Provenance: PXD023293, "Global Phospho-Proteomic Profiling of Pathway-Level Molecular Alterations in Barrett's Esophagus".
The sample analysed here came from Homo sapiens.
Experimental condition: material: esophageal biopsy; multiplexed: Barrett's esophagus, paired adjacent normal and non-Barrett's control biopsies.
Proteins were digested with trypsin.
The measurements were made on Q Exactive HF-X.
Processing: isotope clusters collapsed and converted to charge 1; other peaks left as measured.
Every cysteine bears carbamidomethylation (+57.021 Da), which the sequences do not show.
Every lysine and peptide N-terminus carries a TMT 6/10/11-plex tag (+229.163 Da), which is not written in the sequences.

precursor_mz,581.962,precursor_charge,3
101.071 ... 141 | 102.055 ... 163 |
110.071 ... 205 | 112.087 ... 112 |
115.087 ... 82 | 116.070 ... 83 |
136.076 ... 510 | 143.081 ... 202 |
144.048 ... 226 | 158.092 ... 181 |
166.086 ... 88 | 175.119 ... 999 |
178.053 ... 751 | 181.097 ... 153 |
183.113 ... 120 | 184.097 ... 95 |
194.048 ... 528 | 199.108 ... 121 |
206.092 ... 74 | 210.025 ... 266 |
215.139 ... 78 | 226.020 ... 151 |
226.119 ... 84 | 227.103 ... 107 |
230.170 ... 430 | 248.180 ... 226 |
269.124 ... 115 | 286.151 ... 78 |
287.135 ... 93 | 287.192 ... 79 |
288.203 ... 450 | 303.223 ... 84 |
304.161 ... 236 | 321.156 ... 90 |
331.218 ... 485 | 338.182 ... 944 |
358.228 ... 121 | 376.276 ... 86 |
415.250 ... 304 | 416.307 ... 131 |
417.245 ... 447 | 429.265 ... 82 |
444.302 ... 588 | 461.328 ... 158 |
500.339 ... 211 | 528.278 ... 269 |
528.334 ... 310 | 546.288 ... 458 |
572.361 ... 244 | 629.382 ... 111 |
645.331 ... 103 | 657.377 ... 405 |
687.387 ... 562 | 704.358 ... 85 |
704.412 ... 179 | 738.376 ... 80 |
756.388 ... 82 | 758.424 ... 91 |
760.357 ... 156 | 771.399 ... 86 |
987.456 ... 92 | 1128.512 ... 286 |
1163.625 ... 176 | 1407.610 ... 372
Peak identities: y1 at 175.119; y2 at 288.203; y5 at 645.331; y6 at 760.357; b1 at 358.228; b2 at 415.250; b3 at 528.334; b4 at 657.377; b5 at 758.424; y1-NH3 at 158.092; a3 at 500.339; a4 at 629.382; imm Q at 101.071; imm E at 102.055; imm R-NH3 at 112.087; tag ion at 230.170
Top candidate: QGIETPEDQNDLR
Conf.: secure
Lower-ranked matches: -
Elemental formula: C69[13C]4H119N20[15N]O28
Theoretical neutral mass: 1742.8638 Da
Share of listed intensity explained: 28%
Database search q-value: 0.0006
Organism: Homo sapiens